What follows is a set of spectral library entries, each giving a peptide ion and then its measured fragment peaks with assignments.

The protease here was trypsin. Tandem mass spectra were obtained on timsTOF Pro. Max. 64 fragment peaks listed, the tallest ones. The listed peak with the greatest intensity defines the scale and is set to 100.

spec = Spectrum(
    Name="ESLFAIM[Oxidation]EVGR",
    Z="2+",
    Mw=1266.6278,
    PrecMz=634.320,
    masses=[791.404, 727.408, 720.368, 656.369, 874.477, 938.476, 607.284, 543.288, 312.153, 460.248, 459.220, 450.237, 537.303, 987.555, 431.230, 700.382, 479.233, 640.367, 548.269, 520.273, 460.180, 508.233, 530.258, 516.257, 608.336, 702.356, 390.170, 284.159, 710.391, 501.252, 527.266, 656.390, 586.237, 331.206, 709.396, 497.185, 820.417, 516.273, 383.186, 470.242, 462.210, 808.439, 330.160, 642.287, 1051.560, 277.083, 270.104, 666.357, 272.150, 469.752, 939.516, 1009.481, 218.083, 477.232, 526.281, 491.245, 990.496, 266.183, 419.244, 349.150, 566.256, 594.259, 294.142, 298.068],
    heights=[100, 79, 75, 64, 62, 56, 52, 31, 21, 15, 14, 8, 7, 6, 6, 6, 6, 5, 5, 5, 5, 5, 5, 5, 4, 4, 4, 4, 4, 4, 4, 4, 4, 3, 3, 3, 3, 3, 3, 3, 3, 3, 3, 3, 3, 3, 3, 3, 3, 3, 3, 3, 3, 3, 3, 3, 3, 2, 2, 2, 2, 2, 2, 2],
    annotation=["y7", "y7-CH4SO", "y6", "y6-CH4SO", "y8-CH4SO", "y8", "y5", "y5-CH4SO", "b3-H2O", "y4", "b4-H2O", "", "", "y9-CH4SO", "", "", "int FAIM[Oxidation]", "", "b5", "a5", "", "", "b5-H2O", "", "", "y6-H2O", "int IM[Oxidation]E", "", "", "", "", "", "", "y3", "", "", "", "", "", "", "", "", "b3", "", "y9", "int M[Oxidation]E", "", "", "", "", "", "", "", "b4", "y9++", "", "", "", "", "", "", "", "", ""]
)
Posterior probability: 0.99

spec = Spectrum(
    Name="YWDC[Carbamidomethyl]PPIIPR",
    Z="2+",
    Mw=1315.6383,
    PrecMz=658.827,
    masses=[692.444, 967.497, 852.474, 787.219, 902.310, 920.437, 641.144, 595.391, 322.153, 465.174, 1030.341, 1437.708, 632.149, 1033.507, 902.402, 1143.417, 272.168, 597.213, 421.277, 585.132, 648.319, 692.467, 901.300, 528.295, 743.006, 640.151, 569.285, 350.147, 385.255, 474.724, 625.204, 397.203, 568.784, 802.302, 393.284, 583.228, 645.799, 498.345, 1153.581, 642.162, 833.396, 257.152, 606.793, 959.923, 1016.506, 744.364, 704.313, 298.196, 694.301, 719.835, 305.140, 737.004, 877.486, 573.255, 285.142, 537.334, 615.224, 763.673, 816.375, 887.420, 243.131, 451.165, 489.266, 765.388],
    heights=[100, 77, 42, 30, 28, 28, 27, 23, 21, 20, 18, 14, 13, 13, 10, 9, 9, 8, 7, 7, 6, 6, 6, 5, 5, 5, 5, 5, 4, 4, 4, 4, 4, 4, 4, 4, 4, 4, 4, 4, 4, 4, 4, 4, 4, 3, 3, 3, 3, 3, 3, 3, 3, 3, 3, 3, 3, 3, 3, 3, 3, 3, 3, 3],
    annotation=["y6", "y8", "y7", "", "", "", "", "y5", "a2", "b3", "", "", "", "", "", "", "y2", "a4", "int PPII", "", "", "", "", "", "", "", "y9-NH3++ isotope", "b2", "y3", "", "b4", "", "y9-NH3++", "", "", "", "", "y4", "y9", "", "", "", "", "", "", "", "", "y5++", "", "", "", "", "", "", "", "", "", "", "", "", "", "", "", ""]
)
Posterior probability: 0.99

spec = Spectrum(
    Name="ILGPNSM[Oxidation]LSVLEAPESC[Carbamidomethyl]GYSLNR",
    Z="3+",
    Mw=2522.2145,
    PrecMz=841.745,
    masses=[1182.517, 1254.558, 1270.674, 956.423, 1085.475, 489.276, 709.358, 911.457, 506.272, 729.360, 1253.557, 627.278, 515.271, 618.281, 1028.529, 574.257, 534.259, 702.989, 583.911, 1011.529, 944.832, 522.754, 802.289, 822.351, 843.425, 779.255, 506.149, 812.904, 492.272, 808.705, 465.748, 1010.543, 736.020, 572.319, 748.354, 870.484, 571.318, 929.469, 482.264, 690.107, 1261.058, 670.086, 1106.536, 770.772, 1044.509, 456.229, 605.807, 590.009, 1067.457, 771.679, 825.417, 869.388, 478.719, 795.753, 465.277, 472.277, 696.657, 1241.078, 1141.621, 322.111, 583.296, 970.011, 1138.969, 626.835],
    heights=[100, 16, 15, 13, 11, 10, 7, 6, 6, 5, 5, 5, 5, 5, 5, 5, 4, 4, 4, 4, 4, 4, 4, 4, 4, 4, 4, 3, 3, 3, 3, 3, 3, 3, 3, 3, 3, 3, 3, 3, 3, 3, 3, 3, 3, 3, 3, 3, 3, 3, 3, 3, 3, 3, 2, 2, 2, 2, 2, 2, 2, 2, 2, 2],
    annotation=["y10", "", "b12", "y8", "y9", "y4", "y6", "b9-H2O", "", "b7", "y11", "y11++", "", "y11-H2O++", "b10", "", "", "", "", "b10-NH3", "", "", "", "", "", "", "", "", "", "", "", "b10-H2O", "", "", "y13++", "", "", "b9", "", "", "", "", "", "", "", "", "", "", "y9-H2O", "", "b8-NH3", "y7", "y8++", "", "", "", "", "", "b11", "", "", "", "", ""]
)
Posterior probability: 0.99